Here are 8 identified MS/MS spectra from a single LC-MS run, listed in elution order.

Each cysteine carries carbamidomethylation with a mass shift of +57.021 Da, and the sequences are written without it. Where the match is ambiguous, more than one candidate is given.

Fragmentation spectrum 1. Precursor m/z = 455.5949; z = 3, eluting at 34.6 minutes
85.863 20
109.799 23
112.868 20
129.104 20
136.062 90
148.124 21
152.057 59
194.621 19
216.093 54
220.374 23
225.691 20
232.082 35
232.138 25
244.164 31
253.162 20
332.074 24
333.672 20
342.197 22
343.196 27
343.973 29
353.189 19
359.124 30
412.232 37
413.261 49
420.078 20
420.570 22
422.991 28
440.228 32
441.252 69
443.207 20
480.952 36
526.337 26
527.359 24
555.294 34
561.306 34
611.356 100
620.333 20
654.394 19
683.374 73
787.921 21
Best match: RLGGGLGAPGREPK - probable
Calculated monoisotopic mass: 1363.7684 Da
Backbone bonds with an ion: 4 of 13
Ions assigned:
244.164	y2
253.162	b2-NH3
413.261	a5
441.252	b5
561.306	b12(2+)
611.356	b7
683.374	y6

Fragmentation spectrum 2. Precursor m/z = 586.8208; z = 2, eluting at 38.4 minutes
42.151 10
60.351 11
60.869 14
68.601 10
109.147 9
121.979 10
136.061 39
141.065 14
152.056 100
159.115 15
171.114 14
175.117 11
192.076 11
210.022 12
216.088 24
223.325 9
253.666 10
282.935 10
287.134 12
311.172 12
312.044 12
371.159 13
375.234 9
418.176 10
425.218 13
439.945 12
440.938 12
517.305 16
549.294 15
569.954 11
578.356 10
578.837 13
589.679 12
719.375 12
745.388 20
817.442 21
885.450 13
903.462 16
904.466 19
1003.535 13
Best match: VAVSAGGANAISR - probable
Calculated monoisotopic mass: 1171.6309 Da
Backbone bonds with an ion: 5 of 12
Ions assigned:
171.114	b2
175.117	y1
375.234	y3
745.388	y8
885.450	y10-H2O
903.462	y10

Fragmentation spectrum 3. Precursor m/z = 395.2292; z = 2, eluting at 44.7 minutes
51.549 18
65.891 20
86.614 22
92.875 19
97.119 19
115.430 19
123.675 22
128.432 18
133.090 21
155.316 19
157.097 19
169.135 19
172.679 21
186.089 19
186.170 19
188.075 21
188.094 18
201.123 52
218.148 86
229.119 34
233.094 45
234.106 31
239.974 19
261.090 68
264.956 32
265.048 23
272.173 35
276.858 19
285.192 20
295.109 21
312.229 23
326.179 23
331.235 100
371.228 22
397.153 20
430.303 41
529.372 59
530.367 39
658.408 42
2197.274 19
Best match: MEVVLAK - secure
Calculated monoisotopic mass: 788.4466 Da
Backbone bonds with an ion: 5 of 6
Ions assigned:
201.123	y2-NH3
218.148	y2
229.119	EV internal
233.094	a2
261.090	b2
312.229	VVL internal
331.235	y3
430.303	y4
529.372	y5
658.408	y6

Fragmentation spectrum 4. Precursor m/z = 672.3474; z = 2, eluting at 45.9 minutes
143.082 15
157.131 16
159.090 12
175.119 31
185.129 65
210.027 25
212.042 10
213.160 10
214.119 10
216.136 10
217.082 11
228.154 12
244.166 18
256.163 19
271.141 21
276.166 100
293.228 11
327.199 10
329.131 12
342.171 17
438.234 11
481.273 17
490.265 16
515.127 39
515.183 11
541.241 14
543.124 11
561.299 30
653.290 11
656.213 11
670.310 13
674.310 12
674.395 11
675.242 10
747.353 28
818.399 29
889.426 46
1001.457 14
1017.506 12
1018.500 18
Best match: LAAAQAAADAVDTR - secure
Calculated monoisotopic mass: 1342.6841 Da
Backbone bonds with an ion: 10 of 13
Ions assigned:
143.082	AA internal
157.131	a2
175.119	y1
185.129	b2
214.119	AAA internal
217.082	DT internal
256.163	b3
271.141	AAQ internal
276.166	y2
327.199	b4
438.234	b5-NH3
490.265	y4
561.299	y5
747.353	y7
818.399	y8
889.426	y9
1017.506	y10

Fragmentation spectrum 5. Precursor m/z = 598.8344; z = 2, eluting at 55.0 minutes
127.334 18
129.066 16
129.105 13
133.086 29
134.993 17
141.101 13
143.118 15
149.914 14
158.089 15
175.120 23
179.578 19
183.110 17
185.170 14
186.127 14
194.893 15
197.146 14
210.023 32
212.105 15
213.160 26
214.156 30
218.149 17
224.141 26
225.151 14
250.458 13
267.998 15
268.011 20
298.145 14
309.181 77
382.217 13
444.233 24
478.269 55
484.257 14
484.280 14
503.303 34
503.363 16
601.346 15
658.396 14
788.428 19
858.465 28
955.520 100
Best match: QLPAELQELR - probable
Calculated monoisotopic mass: 1195.6561 Da
Backbone bonds with an ion: 4 of 9
Ions assigned:
175.120	y1
214.156	a2
224.141	b2-H2O
478.269	y8(2+)
484.280	LQEL internal
658.396	y5
858.465	y7
955.520	y8

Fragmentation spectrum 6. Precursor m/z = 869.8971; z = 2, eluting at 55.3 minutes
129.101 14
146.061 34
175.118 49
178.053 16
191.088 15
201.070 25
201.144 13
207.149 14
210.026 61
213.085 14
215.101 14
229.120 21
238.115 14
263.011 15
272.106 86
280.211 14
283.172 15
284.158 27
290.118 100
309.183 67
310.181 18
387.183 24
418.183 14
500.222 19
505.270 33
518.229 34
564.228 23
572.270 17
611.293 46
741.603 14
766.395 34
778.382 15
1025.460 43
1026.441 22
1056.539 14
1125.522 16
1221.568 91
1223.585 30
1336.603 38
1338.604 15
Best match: MSALDPVSCCLASTAR - probable
Calculated monoisotopic mass: 1737.7848 Da
Backbone bonds with an ion: 7 of 15
Ions assigned:
175.118	y1
191.088	a2
201.070	b2-H2O
229.120	LD internal
272.106	b3-H2O
290.118	b3
500.222	b5-H2O
505.270	y5
518.229	b5
611.293	y11(2+)
778.382	y7
1025.460	y9
1221.568	y11
1336.603	y12

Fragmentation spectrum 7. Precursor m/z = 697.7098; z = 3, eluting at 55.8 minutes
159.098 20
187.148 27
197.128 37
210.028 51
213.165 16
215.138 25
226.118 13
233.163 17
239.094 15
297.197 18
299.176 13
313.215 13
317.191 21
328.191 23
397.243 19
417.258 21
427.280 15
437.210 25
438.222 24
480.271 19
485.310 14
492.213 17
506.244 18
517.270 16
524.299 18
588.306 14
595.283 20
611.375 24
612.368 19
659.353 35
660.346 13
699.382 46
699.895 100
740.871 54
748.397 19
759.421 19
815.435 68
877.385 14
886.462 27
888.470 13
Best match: TITPVVPGGPGASAAGVAAAEAAR - probable
Calculated monoisotopic mass: 2090.1120 Da
Backbone bonds with an ion: 9 of 23
Ions assigned:
159.098	y3(2+)
197.128	b2-H2O
215.138	b2
226.118	PGA internal
317.191	y3
397.243	TPVV internal
437.210	PGGPGA internal
517.270	y5
588.306	y6
611.375	b6
659.353	y7
740.871	y18(2+)
815.435	y9
886.462	y10
888.470	y21(2+)

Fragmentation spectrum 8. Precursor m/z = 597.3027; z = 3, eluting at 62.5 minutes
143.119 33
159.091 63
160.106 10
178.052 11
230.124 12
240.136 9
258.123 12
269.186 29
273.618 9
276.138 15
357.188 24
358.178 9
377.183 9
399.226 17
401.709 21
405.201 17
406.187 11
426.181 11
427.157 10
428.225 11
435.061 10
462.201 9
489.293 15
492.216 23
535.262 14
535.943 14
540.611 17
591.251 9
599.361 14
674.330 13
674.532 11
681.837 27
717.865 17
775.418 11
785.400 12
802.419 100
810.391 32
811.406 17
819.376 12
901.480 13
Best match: GIWAGEFQVPSEWRK - probable
Calculated monoisotopic mass: 1788.8948 Da
Backbone bonds with an ion: 6 of 14
Ions assigned:
143.119	a2
159.091	imm W
230.124	WA-CO internal
258.123	WA internal
357.188	b3
401.709	y6(2+)
428.225	b4
489.293	y3
681.837	y11(2+)
802.419	y6
810.391	y13(2+)
901.480	y7

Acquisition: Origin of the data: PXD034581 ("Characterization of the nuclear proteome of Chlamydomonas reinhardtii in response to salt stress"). The sample originates from Chlamydomonas reinhardtii. Experimental condition: strain: CC-503 cw92 mt+; material: cells; extract: nuclear proteins; medium: TAP medium; time: 24 h. The proteins underwent trypsin digestion. Acquired on maXis.